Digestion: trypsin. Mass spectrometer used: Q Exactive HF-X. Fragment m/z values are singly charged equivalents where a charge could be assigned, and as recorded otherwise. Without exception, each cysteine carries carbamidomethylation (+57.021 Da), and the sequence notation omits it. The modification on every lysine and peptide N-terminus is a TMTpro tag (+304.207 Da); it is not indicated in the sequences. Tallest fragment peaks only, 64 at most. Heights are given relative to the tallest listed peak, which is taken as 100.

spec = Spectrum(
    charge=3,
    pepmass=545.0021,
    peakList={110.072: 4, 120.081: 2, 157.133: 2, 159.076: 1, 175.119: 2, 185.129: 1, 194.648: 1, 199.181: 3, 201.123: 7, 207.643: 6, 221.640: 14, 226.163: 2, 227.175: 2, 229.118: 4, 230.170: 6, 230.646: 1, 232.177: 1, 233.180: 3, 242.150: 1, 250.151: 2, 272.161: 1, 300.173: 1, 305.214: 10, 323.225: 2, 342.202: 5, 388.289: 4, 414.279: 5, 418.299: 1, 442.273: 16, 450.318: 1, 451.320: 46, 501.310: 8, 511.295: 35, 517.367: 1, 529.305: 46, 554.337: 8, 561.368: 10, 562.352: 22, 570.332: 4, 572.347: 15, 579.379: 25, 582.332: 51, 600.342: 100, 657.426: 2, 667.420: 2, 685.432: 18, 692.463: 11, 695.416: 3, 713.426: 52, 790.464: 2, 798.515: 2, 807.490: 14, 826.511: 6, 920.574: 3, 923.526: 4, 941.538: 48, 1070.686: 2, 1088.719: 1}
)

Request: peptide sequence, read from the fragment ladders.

The precursor is at m/z 545.0021, its charge is 3+, and its neutral mass is 1631.984 Da.

For the y series, read from the C-terminus and start from water plus a proton (19.018):
y1 451.320: +432.302 = K(+304.21)
y2 579.379: +128.059 = Q
y3 692.463: +113.084 = L/I
y4 807.490: +115.027 = D
y5 920.574: +113.084 = L/I
Gap from the last y ion to MH+: 712.42 = residues left unassigned

b series, N-terminal end first, starting from the mass of a proton (1.007):
b1 442.273: +441.266 = H with the terminal +304.21
b2 529.305: +87.032 = S
b3 600.342: +71.037 = A
b4 713.426: +113.084 = L/I
b5 826.511: +113.085 = L/I
b6 941.538: +115.027 = D
Remainder from the last b ion to MH+ minus water: 673.44 = residues left unassigned

It matches HSALLDLQK, which is 1631.986 Da by calculation. The mass differences alone cannot distinguish L from I.

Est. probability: 0.99
Peak identities: 110.072 -> imm. H; 157.133 -> internal AL-CO; 159.076 -> internal SA; 185.129 -> internal AL; 199.181 -> internal LL-CO; 201.123 -> internal LD-CO; 221.640 -> b_1^2; 226.163 -> y_1^2; 227.175 -> internal LL; 229.118 -> internal LD; 242.150 -> internal LQ; 272.161 -> internal SAL; 305.214 -> cleaved tag; 342.202 -> internal LLD; 414.279 -> a_1; 442.273 -> b_1; 451.320 -> y_1; 501.310 -> a_2; 511.295 -> b_2-H2O; 529.305 -> b_2; 561.368 -> y_2-H2O; 562.352 -> y_2-NH3; 572.347 -> a_3; 579.379 -> y_2; 582.332 -> b_3-H2O; 600.342 -> b_3; 685.432 -> a_4; 692.463 -> y_3; 695.416 -> b_4-H2O; 713.426 -> b_4; 790.464 -> y_4-NH3; 798.515 -> a_5; 807.490 -> y_4; 826.511 -> b_5; 920.574 -> y_5; 923.526 -> b_6-H2O; 941.538 -> b_6